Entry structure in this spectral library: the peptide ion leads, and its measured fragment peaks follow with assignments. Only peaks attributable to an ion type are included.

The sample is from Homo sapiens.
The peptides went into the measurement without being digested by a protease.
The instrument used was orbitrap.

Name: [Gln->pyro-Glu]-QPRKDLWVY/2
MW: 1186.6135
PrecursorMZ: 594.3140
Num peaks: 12
136.076 68 Imm-Y
159.092 21 Imm-W
182.081 9 y1
281.150 5 y2
365.193 3 b3
481.267 3 y7-18(2+)
503.777 5 b8(2+)
608.314 34 b5
693.405 8 a6
721.397 16 b6
879.483 100 a7
907.479 31 b7
Probability correct: 98%